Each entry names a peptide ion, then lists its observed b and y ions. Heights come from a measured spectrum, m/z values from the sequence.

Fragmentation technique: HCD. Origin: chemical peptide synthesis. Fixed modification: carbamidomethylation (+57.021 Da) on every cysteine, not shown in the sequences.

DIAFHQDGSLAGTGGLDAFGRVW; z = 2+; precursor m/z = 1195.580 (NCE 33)
229.118	45	b2
300.155	75	b3
447.224	13	b4
460.267	10	y3
517.288	30	y4
584.283	55	b5
664.357	25	y5
712.341	48	b6
735.394	100	y6
827.368	43	b7
828.387	18	b17^2
850.421	17	y7
884.390	11	b8
971.422	14	b9
972.472	77	y19^2
1020.526	10	y9
1044.001	15	b21^2
1046.006	16	y20^2
1077.548	26	y10
1081.524	19	y21^2
1084.506	19	b10
1093.535	9	b22^2
1138.066	11	y22^2
1155.543	18	b11
1178.595	24	y11
1235.617	40	y12
1306.654	34	y13
1419.738	10	y14
1506.770	7	y15
1563.791	18	y16
1678.818	10	y17

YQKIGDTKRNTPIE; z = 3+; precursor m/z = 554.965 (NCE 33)
148.060	89	y1
261.145	10	y2
292.129	80	b2
353.182	1	b6^2
358.197	26	y3
403.706	1	b7^2
420.224	9	b3
429.246	2	y7^2
467.753	1	b8^2
479.769	55	y8^2
533.308	19	b4
537.283	5	y9^2
545.804	2	b9^2
565.794	20	y10^2
590.330	7	b5
602.825	5	b10^2
622.336	37	y11^2
653.349	24	b11^2
686.383	100	y12^2
701.875	8	b12^2
705.357	25	b6
729.389	7	y6
750.412	16	y13^2
758.418	20	b13^2
857.484	2	y7
958.532	4	y8
1073.559	1	y9
1130.580	9	y10
1243.664	4	y11

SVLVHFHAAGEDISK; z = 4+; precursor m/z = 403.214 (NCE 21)
147.113	7	y1
174.118	1	y3^2
187.108	18	b2
231.632	2	y4^2
234.145	21	y2
297.833	3	b8^3
300.192	3	b3
321.512	3	b9^3
360.182	1	y7^2
383.533	2	b11^3
404.532	13	y11^3
410.727	6	b7^2
421.875	3	b12^3
437.554	7	y12^3
446.245	7	b8^2
462.256	11	y4
475.249	100	y13^3
481.764	7	b9^2
508.272	20	y14^3
510.275	9	b10^2
536.319	2	b5
537.764	6	y10^2
574.796	10	b11^2
606.294	27	y11^2
632.309	32	b12^2
648.320	14	y6
655.828	11	y12^2
712.370	2	y13^2
719.357	5	y7
790.394	2	y8
820.446	2	b7
927.453	1	y9
1074.521	1	y10
1310.649	1	y12